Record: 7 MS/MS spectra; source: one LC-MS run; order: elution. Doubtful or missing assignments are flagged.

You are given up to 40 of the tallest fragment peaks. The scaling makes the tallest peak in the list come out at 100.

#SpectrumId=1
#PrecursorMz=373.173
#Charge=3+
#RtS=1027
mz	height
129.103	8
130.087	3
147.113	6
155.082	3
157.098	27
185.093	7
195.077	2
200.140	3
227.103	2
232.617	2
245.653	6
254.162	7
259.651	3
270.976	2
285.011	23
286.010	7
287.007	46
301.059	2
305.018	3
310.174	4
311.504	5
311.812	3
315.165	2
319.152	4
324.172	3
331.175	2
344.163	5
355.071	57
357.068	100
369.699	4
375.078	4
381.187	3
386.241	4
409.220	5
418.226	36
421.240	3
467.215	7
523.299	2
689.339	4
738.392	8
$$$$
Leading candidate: SPPGGTHGS[Phospho]LK [fair, 65%] / SPPGGT[Phospho]HGSLK [speculative, 35%]
The doubt is over which residue is modified.
Protein: Adhesion G protein-coupled receptor L1 (ADGRL1, O94910)
Peak assignments (best match): y1-H2O+ 129.103 | y1-NH3+ 130.087 | y1+ 147.113 | a2+ 157.098 | b2+ 185.093 | y9+++ 311.812 | y10+++ 344.163 | y8-H3PO4++ 369.699 | y4-H3PO4+ 386.241 | y9-H3PO4++ 418.226 | y9++ 467.215 | y5-H3PO4+ 523.299 | y8-H3PO4+ 738.392

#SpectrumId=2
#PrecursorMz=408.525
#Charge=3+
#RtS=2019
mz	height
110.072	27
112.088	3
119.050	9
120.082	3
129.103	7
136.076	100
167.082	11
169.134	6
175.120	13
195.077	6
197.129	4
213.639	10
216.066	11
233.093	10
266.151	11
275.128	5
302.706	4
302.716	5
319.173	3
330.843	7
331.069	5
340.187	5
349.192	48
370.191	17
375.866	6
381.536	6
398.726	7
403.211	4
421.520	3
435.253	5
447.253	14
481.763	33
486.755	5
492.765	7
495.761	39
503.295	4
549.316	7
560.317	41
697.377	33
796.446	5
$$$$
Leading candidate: YS[Phospho]PVHGSQLR [firm, 99%]
Monoisotopic mass: 1222.5496 Da
Protein: Ankyrin repeat and LEM domain-containing protein 2 (ANKLE2, Q86XL3)
Peak assignments: imm. H 110.072 | imm. R-NH3 112.088 | imm. Y 136.076 | int(PV-CO) 169.134 | y1+ 175.120 | int(PV) 197.129 | b2-H3PO4+ 233.093 | b2+ 331.069 | y6-H2O++ 340.187 | y6++ 349.192 | precursor-H3PO4+++ 375.866 | y7++ 398.726 | y8++ 447.253 | y9-H3PO4++ 481.763 | y4+ 503.295 | y5+ 560.317 | y6+ 697.377 | y7+ 796.446

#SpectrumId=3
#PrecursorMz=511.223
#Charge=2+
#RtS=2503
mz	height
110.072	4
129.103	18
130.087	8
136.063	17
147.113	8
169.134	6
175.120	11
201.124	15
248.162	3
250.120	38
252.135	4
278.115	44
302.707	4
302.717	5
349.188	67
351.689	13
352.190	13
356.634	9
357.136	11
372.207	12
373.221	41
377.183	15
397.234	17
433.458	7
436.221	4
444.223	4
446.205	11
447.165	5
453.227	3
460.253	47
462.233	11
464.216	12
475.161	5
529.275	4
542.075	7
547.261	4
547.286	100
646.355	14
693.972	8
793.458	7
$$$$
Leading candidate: [Gln->pyro-Glu]-QS[Phospho]PVSSPTR [firm, 99%]
Monoisotopic mass: 1020.4277 Da
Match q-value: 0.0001
Protein: Choline-phosphate cytidylyltransferase B (PCYT1B, Q9Y5K3)
Peak assignments: y1+ 175.120 | b3-H3PO4+ 278.115 | y7++ 372.207 | y3+ 373.221 | b4-H3PO4+ 377.183 | a4+ 447.165 | y4+ 460.253 | precursor-H3PO4++ 462.233 | b5-H3PO4+ 464.216 | b4+ 475.161 | y5-H2O+ 529.275 | y5+ 547.286 | y6+ 646.355

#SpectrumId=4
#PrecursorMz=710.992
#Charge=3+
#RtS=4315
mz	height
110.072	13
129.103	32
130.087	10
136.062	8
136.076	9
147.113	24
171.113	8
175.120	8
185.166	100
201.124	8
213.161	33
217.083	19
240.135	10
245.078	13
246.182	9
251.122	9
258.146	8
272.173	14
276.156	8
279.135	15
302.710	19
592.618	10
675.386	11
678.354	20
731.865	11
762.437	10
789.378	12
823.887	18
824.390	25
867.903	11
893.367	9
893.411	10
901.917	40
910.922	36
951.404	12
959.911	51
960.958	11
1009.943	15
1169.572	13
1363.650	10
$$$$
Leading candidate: IVSSS[Phospho]DVGHDEYSTQSLVK [good, 85%] / IVSS[Phospho]SDVGHDEYSTQSLVK [speculative, 5%] / IVS[Phospho]SSDVGHDEYSTQSLVK [speculative, 5%]
The doubt is over which residue is modified.
Monoisotopic mass: 2129.9518 Da
Protein: Spectrin beta chain, non-erythrocytic 1 (SPTBN1, Q01082)
Peak assignments (best match): imm. H 110.072 | y1-H2O+ 129.103 | y1-NH3+ 130.087 | imm. Y 136.076 | y1+ 147.113 | a2+ 185.166 | int(SL) 201.124 | b2+ 213.161 | int(DE-CO) 217.083 | int(DE) 245.078 | y2+ 246.182 | y13++ 731.865 | y7+ 762.437 | y14++ 789.378 | y15-H3PO4++ 823.887 | y15-H3PO4++ 13C 824.390 | y17-H3PO4++ 910.922 | y17-NH3++ 951.404 | y17++ 959.911 | y10+ 1169.572 | y12+ 1363.650

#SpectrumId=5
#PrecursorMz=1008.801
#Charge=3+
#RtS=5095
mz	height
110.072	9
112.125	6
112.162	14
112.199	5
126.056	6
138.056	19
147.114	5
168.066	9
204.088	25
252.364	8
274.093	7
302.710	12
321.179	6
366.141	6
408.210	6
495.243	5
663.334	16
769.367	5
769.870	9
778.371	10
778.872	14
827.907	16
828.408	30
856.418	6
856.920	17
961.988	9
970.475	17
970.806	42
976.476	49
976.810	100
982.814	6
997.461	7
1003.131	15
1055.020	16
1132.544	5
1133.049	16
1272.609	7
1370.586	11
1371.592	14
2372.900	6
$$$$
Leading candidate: RFPEAPSC[Carbamidomethyl]SVSISHVGPIADSS[Phospho]PASSSSK [fair, 70%] / RFPEAPSC[Carbamidomethyl]SVSISHVGPIADS[Phospho]SPASSSSK [speculative, 20%]
The doubt is over which residue is modified.
Protein: PHD finger protein 24 (PHF24, Q9UPV7)
Peak assignments (best match): imm. H 110.072 | y1+ 147.114 | y3+ 321.179 | y4+ 408.210 | y5+ 495.243 | y7+ 663.334 | b14-H2O++ 769.367 | b14-H2O++ 13C 769.870 | b14++ 778.371 | b14++ 13C 778.872 | b15++ 827.907 | b15++ 13C 828.408 | b16++ 856.418 | precursor-NH3+++ 1003.131 | b22-H3PO4++ 1132.544 | y14-H3PO4+ 1272.609 | y14+ 1370.586 | y14+ 13C 1371.592

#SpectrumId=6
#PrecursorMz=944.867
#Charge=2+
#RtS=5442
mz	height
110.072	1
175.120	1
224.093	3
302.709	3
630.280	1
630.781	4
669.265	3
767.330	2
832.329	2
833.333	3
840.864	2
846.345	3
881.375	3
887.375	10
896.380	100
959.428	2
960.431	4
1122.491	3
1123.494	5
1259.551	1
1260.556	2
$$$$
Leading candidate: [Acetyl]-S[Phospho]FGSEHYLC[Carbamidomethyl]SSSSYR [tentative, 55%] / [Acetyl]-SFGS[Phospho]EHYLC[Carbamidomethyl]SSSSYR [speculative, 35%]
The doubt is over which residue is modified.
Protein: Alpha-internexin (INA, Q16352)
Peak assignments (best match): imm. H 110.072 | y1+ 175.120 | y10++ 630.280 | b6-H3PO4+ 669.265 | b7-H3PO4+ 832.329 | y7+ 846.345 | y8+ 959.428 | y9+ 1122.491 | y10+ 1259.551

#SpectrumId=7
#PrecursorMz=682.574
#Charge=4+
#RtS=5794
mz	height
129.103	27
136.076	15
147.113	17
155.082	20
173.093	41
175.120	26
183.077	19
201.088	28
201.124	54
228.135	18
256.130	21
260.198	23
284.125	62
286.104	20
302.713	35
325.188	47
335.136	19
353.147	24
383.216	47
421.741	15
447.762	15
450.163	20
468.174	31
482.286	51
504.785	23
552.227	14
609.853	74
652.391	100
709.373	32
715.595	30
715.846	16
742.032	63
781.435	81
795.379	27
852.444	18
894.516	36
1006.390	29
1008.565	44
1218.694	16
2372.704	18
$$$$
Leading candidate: EATSDPSRT[Phospho]PEEEPLNLEGLVAHR [tentative, 45%] / EATSDPS[Phospho]RTPEEEPLNLEGLVAHR [speculative, 20%] / EAT[Phospho]SDPSRTPEEEPLNLEGLVAHR [speculative, 10%] / EATS[Phospho]DPSRTPEEEPLNLEGLVAHR [speculative, 10%]
The doubt is over which residue is modified.
Protein: Tensin-1 (TNS1, Q9HBL0)
Peak assignments (best match): a2+ 173.093 | y1+ 175.120 | b2-H2O+ 183.077 | b2+ 201.088 | int(LN) 228.135 | b3-H2O+ 284.125 | int(PLN) 325.188 | y3+ 383.216 | y8++ 447.762 | y4+ 482.286 | y9++ 504.785 | y11++ 609.853 | y6+ 652.391 | y19+++ 742.032 | y7+ 781.435 | y8+ 894.516 | y9+ 1008.565 | y11+ 1218.694

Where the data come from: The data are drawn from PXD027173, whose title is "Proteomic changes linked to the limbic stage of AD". The biological material was derived from Homo sapiens. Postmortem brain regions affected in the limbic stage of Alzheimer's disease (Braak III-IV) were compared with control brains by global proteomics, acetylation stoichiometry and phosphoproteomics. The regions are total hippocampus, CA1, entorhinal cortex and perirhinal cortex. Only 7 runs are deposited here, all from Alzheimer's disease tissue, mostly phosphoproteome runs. The proteins had been digested by trypsin. Instrument: Q Exactive HF (fragmentation by HCD).